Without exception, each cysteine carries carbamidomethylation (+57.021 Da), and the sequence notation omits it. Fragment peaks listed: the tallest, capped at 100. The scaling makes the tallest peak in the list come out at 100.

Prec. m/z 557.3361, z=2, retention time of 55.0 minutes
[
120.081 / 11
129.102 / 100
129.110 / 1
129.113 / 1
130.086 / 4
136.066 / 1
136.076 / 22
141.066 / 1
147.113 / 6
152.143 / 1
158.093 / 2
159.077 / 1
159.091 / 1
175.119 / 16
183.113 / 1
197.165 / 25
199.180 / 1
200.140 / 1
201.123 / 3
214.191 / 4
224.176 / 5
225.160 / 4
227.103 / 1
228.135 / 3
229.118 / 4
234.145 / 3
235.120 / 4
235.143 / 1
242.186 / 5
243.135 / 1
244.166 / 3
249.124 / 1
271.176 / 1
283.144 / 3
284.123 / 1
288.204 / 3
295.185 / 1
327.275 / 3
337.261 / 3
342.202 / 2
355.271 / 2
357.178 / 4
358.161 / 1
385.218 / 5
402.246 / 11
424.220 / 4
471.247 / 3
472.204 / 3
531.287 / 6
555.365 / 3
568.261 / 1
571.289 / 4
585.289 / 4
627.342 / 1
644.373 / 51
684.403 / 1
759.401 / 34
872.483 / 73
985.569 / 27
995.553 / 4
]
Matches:
  KIIDLENIR (confidence 99%)
Calculated mass: 1112.6554 Da; Matched intensity: 57%; Cleavages seen: 8 of 8; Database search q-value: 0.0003; Organism: Treponema denticola; Order not fixed by the main ion series: none
Assigned peaks:
175.12 y1 +R
288.20 y2 +I
402.25 y3 +N
531.29 y4 +E
644.37 y5 +L
759.40 y6 +D
872.48 y7 +I
985.57 y8 +I
242.19 b2 +KI
355.27 b3 +I
158.09 y1-NH3
271.18 y2-NH3
385.22 y3-NH3
627.34 y5-NH3
224.18 b2-H2O
225.16 b2-NH3
337.26 b3-H2O
214.19 a2
327.28 a3
200.14 NI-CO internal
201.12 ID-CO internal
228.14 NI internal
229.12 ID internal
243.14 LE internal
342.20 IID internal
357.18 LEN internal
358.16 DLE internal
471.25 IDLE internal
472.20 DLEN internal
129.11 imm. R

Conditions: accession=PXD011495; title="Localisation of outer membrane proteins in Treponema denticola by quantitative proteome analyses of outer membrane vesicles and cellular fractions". The sample was obtained from Treponema denticola ATCC 35405. The sample: strain: ATCC 35405. Digestion enzyme: trypsin. Fragment spectra were generated by HCD and measured on Q Exactive.